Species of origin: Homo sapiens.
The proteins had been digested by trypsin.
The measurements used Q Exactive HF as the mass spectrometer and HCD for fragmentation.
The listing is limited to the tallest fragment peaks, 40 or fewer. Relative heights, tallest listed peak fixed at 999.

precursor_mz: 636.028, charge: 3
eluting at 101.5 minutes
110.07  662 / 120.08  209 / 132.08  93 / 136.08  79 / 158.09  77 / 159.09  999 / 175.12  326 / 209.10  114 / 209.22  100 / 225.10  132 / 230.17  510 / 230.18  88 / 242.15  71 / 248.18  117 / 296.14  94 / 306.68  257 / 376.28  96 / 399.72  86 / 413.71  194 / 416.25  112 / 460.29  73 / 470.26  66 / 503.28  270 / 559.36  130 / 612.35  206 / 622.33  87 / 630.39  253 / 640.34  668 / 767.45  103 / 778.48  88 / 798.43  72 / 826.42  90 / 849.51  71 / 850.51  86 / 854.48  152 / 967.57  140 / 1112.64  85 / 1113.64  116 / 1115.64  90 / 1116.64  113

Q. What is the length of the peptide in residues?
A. Peptide length = 14 residues.

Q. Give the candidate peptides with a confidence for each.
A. (tmt)-WSHWILSHAVALTR
Chance of being right: 99%

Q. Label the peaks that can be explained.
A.
| m/z | ion |
|---|---|
| 110.07 | H immonium |
| 158.09 | y1-NH3 |
| 159.09 | W immonium |
| 175.12 | y1 |
| 209.10 | internal HA |
| 225.10 | internal SH |
| 230.17 | intact tag |
| 242.15 | internal AVA |
| 296.14 | internal SHA |
| 413.71 | b4++ |
| 416.25 | b1 |
| 460.29 | y4 |
| 470.26 | b5++ |
| 503.28 | b2 |
| 559.36 | y5 |
| 612.35 | a3 |
| 622.33 | b3-H2O |
| 630.39 | y6 |
| 640.34 | b3 |
| 767.45 | y7 |
| 798.43 | a4 |
| 826.42 | b4 |
| 854.48 | y8 |
| 967.57 | y9 |

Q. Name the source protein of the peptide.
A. Argininosuccinate lyase (ASL, P04424), residues 169 to 182.